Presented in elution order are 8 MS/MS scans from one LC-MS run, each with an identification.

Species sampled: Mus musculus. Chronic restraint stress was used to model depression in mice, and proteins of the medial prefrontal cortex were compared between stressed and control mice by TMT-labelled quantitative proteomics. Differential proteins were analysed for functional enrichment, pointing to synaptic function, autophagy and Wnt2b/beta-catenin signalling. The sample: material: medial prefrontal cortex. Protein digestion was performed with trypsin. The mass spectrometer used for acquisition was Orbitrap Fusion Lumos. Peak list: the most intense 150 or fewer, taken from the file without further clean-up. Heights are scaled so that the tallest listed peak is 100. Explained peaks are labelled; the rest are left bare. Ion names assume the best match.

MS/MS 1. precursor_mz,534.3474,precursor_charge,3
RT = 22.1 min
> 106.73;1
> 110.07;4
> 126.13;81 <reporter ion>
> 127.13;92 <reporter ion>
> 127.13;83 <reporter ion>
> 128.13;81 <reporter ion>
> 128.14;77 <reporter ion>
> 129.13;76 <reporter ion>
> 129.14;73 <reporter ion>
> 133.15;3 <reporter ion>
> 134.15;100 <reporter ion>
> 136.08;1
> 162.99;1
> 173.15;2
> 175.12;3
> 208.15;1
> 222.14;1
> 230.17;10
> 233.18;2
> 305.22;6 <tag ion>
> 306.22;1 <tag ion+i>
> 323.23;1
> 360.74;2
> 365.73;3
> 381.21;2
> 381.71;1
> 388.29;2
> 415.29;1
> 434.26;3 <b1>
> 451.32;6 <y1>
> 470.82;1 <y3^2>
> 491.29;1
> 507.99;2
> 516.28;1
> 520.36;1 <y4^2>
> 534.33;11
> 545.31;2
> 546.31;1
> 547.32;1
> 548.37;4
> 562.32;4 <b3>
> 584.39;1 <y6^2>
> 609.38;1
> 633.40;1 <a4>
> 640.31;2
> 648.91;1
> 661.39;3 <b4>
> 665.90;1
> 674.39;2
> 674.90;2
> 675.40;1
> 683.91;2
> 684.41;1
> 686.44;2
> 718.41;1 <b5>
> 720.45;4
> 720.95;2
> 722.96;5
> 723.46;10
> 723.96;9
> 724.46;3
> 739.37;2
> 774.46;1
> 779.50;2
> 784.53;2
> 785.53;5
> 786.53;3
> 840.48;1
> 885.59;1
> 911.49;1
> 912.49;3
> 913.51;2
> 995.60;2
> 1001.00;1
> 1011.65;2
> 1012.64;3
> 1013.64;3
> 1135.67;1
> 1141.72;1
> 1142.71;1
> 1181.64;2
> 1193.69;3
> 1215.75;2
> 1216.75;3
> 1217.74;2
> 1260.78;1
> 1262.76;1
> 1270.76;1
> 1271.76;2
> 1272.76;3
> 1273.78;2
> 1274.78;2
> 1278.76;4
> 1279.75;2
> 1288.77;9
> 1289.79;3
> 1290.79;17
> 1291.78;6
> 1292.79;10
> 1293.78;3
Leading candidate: [TMTpro]-EGAVGK[TMTpro]K[TMTpro] [0.90]
PTMs: a TMTpro tag on the N-terminus, a TMTpro tag on K6 and a TMTpro tag on K7

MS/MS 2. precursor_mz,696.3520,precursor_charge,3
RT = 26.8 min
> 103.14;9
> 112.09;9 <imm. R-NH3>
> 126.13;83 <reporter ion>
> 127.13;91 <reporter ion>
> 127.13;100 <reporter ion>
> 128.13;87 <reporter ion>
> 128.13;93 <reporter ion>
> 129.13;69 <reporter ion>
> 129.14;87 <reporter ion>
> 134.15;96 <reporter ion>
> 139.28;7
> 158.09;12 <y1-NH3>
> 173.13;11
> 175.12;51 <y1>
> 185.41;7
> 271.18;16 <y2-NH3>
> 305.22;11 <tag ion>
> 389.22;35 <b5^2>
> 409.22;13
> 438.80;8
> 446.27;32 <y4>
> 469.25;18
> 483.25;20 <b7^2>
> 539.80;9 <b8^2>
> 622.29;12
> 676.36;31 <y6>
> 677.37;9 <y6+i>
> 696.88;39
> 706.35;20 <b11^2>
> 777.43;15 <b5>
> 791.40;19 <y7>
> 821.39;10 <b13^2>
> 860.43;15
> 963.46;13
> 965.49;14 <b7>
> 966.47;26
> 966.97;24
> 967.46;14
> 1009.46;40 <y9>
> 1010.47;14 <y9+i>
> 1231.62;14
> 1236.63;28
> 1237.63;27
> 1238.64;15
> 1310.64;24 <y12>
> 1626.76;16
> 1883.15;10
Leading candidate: [TMTpro]-RGSGDTSISMDTEASIR [0.90]
PTMs: a TMTpro tag on the N-terminus

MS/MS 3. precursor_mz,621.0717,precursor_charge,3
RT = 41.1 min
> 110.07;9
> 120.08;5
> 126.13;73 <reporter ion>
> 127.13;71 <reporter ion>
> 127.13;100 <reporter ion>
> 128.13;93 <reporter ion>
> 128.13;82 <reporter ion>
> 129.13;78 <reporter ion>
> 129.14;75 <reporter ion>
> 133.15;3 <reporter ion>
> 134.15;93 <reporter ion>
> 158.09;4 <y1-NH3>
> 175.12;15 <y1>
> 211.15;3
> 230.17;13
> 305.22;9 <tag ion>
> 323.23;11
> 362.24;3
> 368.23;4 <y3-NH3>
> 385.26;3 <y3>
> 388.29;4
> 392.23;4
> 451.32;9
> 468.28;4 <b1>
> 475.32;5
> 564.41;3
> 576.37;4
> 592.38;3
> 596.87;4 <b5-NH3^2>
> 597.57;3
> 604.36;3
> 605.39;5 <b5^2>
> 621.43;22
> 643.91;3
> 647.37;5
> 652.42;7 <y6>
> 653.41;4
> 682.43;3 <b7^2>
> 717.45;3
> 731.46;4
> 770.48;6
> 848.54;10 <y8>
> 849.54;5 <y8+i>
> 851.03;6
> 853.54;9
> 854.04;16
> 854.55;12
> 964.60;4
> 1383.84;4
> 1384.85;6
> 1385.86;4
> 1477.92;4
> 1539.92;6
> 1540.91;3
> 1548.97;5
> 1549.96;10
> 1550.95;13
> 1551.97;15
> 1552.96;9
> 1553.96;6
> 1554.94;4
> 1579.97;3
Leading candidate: [TMTpro]-YLK[TMTpro]PVPGLPLR [0.99]
PTMs: a TMTpro tag on the N-terminus and a TMTpro tag on K3

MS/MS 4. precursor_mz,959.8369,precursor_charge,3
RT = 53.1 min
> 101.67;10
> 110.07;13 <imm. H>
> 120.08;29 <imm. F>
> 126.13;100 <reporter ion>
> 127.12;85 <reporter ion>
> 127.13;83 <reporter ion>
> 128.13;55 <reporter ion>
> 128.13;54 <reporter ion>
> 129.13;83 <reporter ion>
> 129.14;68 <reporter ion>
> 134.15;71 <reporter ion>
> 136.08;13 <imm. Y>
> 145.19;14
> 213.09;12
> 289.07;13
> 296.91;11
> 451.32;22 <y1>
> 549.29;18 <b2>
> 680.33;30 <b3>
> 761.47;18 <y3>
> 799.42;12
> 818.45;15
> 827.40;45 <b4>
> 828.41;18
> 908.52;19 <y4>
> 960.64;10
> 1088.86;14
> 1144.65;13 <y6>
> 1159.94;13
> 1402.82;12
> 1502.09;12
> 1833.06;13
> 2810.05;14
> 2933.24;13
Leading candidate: [TMTpro]-EDMFPVSPSQVPDVHFFYK[TMTpro] [0.90]
PTMs: a TMTpro tag on the N-terminus and a TMTpro tag on K19

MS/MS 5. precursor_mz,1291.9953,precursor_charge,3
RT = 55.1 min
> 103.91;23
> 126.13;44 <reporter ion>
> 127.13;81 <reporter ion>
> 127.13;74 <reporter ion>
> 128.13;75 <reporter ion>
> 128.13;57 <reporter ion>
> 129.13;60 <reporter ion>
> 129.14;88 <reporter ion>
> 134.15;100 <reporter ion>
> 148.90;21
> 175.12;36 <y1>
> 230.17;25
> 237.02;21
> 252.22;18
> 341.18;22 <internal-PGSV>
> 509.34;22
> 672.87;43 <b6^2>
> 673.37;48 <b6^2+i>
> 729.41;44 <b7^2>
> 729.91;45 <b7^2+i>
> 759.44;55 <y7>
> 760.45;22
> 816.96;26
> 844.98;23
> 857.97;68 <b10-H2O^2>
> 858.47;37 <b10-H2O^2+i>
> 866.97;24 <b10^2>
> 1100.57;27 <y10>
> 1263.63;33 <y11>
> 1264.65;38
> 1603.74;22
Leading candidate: [TMTpro]-FK[TMTpro]DSEEISSTYFPGSVIDYPEDIGVSLDR [0.90]
PTMs: a TMTpro tag on the N-terminus and a TMTpro tag on K2

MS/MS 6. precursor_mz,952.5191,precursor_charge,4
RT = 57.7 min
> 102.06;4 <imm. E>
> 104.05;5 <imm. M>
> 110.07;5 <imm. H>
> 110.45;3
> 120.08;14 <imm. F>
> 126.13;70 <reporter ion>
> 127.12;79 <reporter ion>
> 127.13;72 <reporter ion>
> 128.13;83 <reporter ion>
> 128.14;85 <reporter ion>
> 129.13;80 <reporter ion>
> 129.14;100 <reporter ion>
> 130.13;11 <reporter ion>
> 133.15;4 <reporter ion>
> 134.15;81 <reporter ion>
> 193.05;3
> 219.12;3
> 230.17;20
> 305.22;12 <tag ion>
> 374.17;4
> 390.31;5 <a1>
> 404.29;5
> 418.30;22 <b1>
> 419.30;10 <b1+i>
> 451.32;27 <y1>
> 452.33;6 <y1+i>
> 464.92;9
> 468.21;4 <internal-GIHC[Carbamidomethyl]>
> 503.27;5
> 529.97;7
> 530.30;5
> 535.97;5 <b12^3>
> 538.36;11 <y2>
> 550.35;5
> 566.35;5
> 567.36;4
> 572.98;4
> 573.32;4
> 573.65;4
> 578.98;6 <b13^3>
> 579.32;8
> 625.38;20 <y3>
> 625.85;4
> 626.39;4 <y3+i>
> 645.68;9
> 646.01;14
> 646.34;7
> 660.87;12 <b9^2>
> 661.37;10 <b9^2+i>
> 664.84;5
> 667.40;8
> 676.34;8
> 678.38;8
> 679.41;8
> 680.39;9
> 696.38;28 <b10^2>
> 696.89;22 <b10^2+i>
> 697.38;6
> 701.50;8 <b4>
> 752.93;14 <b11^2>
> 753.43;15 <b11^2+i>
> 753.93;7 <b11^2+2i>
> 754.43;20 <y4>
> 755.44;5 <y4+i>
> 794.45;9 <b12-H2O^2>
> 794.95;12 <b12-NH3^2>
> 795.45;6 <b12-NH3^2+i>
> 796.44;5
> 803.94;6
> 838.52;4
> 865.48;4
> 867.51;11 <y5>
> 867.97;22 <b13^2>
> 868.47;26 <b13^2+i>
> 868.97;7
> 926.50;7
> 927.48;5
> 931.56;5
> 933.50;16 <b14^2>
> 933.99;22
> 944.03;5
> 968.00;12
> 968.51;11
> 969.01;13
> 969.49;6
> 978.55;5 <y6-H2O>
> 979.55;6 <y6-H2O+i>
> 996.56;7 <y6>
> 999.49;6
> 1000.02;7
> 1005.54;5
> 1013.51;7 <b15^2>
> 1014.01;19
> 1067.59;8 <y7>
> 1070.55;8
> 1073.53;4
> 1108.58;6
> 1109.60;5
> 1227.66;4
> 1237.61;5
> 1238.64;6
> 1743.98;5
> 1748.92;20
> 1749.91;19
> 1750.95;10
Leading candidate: [TMTpro]-LLGIHC[Carbamidomethyl]HNAALTEMC[Carbamidomethyl]LVAFGNLAELESSK[TMTpro] [0.90]
PTMs: a TMTpro tag on the N-terminus, carbamidomethylation on C6, carbamidomethylation on C15 and a TMTpro tag on K29

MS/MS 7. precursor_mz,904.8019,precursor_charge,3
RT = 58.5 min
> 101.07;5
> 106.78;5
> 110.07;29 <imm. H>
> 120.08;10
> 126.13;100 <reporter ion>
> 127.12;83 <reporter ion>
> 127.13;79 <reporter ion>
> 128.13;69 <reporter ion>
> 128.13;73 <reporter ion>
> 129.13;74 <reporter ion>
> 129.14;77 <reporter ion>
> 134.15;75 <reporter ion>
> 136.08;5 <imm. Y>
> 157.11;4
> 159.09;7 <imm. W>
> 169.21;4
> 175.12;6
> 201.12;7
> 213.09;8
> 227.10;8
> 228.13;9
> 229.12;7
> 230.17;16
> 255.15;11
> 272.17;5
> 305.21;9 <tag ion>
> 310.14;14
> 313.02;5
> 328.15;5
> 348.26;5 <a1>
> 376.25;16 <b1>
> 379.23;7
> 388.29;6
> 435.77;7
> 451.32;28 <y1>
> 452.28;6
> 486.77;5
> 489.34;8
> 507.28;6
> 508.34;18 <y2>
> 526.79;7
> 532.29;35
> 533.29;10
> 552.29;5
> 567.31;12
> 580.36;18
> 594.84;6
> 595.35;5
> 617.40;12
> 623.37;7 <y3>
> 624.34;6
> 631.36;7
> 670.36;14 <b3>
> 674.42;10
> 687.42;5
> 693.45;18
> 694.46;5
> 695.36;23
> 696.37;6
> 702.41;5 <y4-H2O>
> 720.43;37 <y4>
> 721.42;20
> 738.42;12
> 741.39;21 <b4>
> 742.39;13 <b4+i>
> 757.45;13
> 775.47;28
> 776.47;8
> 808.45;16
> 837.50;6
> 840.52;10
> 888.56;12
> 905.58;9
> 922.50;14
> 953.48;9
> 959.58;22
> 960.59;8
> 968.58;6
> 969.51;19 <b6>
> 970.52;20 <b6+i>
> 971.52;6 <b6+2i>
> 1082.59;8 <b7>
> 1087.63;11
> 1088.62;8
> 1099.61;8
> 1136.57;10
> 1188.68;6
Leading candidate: [TMTpro]-AMYAIDLMLNWDNHPDGK[TMTpro] [0.99]
PTMs: a TMTpro tag on the N-terminus and a TMTpro tag on K18
Probable second peptide in the scan: [TMTpro]-ALQGTIAQTPETVMQFLEK[TMTpro]/3 at m/z 905.18, with b2 489.34, y2 580.36, b4 674.42, y3 693.45, b5 775.47, y4 840.52, b6 888.56, b7 959.58, y5 968.58

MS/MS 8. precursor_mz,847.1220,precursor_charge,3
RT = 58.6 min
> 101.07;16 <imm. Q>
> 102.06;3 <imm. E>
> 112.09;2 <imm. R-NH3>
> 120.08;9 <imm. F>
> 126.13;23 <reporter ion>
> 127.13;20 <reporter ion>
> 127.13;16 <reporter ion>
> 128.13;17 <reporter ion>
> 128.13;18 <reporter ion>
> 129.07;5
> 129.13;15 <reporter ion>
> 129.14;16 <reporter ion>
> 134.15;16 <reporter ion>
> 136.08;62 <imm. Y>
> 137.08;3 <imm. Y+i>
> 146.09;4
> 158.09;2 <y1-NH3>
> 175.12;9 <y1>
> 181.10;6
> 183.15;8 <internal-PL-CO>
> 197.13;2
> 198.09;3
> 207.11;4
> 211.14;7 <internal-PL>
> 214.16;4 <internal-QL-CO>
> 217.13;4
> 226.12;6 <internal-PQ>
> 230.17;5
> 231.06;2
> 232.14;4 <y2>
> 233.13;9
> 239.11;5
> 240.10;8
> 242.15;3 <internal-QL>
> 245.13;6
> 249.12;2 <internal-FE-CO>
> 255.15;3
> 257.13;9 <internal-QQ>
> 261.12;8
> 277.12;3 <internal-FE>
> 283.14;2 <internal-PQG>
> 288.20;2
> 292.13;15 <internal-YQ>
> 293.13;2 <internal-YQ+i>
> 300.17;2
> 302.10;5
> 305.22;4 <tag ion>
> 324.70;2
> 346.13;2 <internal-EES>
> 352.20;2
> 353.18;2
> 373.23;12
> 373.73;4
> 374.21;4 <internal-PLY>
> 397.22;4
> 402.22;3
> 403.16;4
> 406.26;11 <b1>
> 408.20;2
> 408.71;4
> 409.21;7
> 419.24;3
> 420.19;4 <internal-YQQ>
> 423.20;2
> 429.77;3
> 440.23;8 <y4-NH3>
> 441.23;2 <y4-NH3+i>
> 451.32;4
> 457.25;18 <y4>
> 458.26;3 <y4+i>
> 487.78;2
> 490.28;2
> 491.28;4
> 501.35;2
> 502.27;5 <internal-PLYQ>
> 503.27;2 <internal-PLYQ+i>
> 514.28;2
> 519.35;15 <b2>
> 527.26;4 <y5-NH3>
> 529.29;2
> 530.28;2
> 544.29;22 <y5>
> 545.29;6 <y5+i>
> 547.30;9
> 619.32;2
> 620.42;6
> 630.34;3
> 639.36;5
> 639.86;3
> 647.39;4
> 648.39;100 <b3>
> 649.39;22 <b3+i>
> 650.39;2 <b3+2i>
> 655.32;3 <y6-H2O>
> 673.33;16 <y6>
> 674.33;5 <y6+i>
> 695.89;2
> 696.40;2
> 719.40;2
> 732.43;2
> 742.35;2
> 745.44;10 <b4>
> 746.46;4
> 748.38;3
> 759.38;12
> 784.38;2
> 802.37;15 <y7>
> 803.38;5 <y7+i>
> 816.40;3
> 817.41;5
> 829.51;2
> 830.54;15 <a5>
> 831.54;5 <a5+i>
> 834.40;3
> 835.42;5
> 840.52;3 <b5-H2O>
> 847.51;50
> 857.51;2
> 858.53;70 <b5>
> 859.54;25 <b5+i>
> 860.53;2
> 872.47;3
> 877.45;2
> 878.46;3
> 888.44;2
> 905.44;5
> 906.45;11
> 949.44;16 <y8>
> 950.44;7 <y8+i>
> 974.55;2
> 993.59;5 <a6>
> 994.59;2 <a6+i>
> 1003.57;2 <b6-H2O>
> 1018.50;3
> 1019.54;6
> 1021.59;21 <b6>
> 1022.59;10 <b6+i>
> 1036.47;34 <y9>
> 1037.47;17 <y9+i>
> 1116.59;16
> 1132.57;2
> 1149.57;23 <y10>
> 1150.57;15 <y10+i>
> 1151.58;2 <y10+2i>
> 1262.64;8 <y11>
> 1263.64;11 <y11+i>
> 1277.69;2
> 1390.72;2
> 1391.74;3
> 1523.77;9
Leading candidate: [TMTpro]-TLEPLYQQLLSFEESPQGR [0.99]
PTMs: a TMTpro tag on the N-terminus